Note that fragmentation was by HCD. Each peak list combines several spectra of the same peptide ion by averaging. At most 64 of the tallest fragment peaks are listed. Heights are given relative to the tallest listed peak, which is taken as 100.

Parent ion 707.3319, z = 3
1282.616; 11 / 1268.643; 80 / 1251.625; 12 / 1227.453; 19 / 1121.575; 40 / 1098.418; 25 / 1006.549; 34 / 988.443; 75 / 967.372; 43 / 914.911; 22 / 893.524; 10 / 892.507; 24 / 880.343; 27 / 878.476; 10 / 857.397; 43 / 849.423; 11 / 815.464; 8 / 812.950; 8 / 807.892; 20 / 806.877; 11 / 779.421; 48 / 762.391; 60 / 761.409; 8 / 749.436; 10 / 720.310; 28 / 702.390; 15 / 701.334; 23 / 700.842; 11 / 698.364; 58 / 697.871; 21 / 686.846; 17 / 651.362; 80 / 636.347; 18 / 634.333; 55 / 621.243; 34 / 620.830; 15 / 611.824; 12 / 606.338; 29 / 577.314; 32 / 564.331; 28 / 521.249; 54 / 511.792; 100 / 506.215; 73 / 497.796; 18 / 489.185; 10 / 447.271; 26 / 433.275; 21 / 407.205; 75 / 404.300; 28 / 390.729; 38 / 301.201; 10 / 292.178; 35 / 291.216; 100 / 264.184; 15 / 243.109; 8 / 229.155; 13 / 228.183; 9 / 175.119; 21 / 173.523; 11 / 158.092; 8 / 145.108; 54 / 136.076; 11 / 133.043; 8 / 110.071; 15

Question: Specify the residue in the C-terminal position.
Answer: The residue is arginine (R).

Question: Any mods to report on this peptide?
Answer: Yes: an iTRAQ 4-plex tag on the N-terminus, an iTRAQ 4-plex tag on K4, carbamidomethylation on C9 and carbamidomethylation on C13.

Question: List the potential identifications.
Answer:
#1 (+144.10)-FDTK(+144.10)IEMSC(+57.02)VDNC(+57.02)GR	99%

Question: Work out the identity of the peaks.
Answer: 175.119 = y_1+ | 506.215 = y_4+ | 621.243 = y_5+ | 720.310 = y_6+ | 880.343 = y_7+ | 967.372 = y_8+ | 1098.418 = y_9+ | 1227.453 = y_10+ | 806.877 = y_12++ | 857.397 = y_13++ | 914.911 = y_14++ | 292.178 = b_1+ | 407.205 = b_2+ | 390.729 = b_4++ | 447.271 = b_5++ | 511.792 = b_6++ | 577.314 = b_7++ | 620.830 = b_8++ | 700.842 = b_9++ | 807.892 = b_11++ | 158.092 = y_1-NH3+ | 489.185 = y_4-NH3+ | 611.824 = b_8-H2O++ | 264.184 = a_1+ | 701.334 = parent-H2O+++ | 133.043 = imm C(cam) | 145.108 = tag ion

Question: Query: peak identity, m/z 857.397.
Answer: Ion y_13++ is the peak at m/z 857.397: the last 13 residues (TKIEMSCVDNCGR), charge 2+.

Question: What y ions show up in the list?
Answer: y1, y4, y5, y6, y7, y8, y9, y10, y12, y13 and y14.

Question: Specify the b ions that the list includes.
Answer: b1, b2, b4, b5, b6, b7, b8, b9 and b11.